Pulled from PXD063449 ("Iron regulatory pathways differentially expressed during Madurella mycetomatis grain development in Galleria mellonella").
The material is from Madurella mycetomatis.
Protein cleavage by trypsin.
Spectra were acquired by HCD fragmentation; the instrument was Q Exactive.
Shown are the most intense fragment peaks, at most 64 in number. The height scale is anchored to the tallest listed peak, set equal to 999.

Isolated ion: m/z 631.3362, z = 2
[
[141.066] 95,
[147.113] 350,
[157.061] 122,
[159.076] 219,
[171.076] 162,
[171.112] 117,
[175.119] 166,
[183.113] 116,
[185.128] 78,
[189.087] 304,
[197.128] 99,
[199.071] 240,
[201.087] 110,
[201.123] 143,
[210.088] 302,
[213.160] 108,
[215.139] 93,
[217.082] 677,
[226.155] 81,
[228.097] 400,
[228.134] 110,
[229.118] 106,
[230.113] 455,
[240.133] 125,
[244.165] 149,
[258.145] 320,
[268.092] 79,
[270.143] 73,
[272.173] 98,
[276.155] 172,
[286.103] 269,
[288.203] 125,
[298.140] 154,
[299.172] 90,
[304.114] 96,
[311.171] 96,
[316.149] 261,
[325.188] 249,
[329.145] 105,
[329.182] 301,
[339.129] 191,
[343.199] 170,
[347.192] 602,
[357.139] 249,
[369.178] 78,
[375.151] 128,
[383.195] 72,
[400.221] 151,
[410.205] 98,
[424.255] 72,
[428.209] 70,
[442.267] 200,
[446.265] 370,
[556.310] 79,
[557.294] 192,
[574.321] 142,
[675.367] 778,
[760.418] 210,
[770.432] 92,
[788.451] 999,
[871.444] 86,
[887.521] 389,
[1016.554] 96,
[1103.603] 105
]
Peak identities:
- 147.113: y1 +K
- 276.155: y2 +E
- 347.192: y3 +A
- 446.265: y4 +V
- 574.321: y5 +Q
- 675.367: y6 +T
- 788.451: y7 +L
- 887.521: y8 +V
- 1016.554: y9 +E
- 1103.603: y10 +S
- 159.076: b2 +AS
- 375.151: b4 +SE
- 258.145: y2-H2O
- 329.182: y3-H2O
- 556.310: y5-H2O
- 557.294: y5-NH3
- 141.066: b2-H2O
- 228.097: b3-H2O
- 357.139: b4-H2O
- 171.112: internal VA
- 189.087: internal SE-CO
- 197.128: internal LT-H2O
- 199.071: internal SE-H2O
- 201.087: internal AE
- 201.123: internal EV-CO
- 213.160: internal VL
- 215.139: internal LT
- 217.082: internal SE
- 228.134: internal QV
- 229.118: internal EV
- 230.113: internal TQ
- 286.103: internal SSE-H2O
- 298.140: internal SEV-H2O
- 299.172: internal QVA
- 304.114: internal SSE
- 316.149: internal SEV
- 325.188: internal LTQ-H2O
- 343.199: internal LTQ
- 400.221: internal TQVA
- 442.267: internal VLTQ
Match: ASSEVLTQVAEK
Probability correct: 99%
Formula: C53H92N14O21 | Calculated monoisotopic mass: 1260.6561 Da | Share of listed intensity explained: 78% | Cleavages seen: 10 of 11 | Protein's organism: Madurella mycetomatis | Measured neutral mass: 1260.658 Da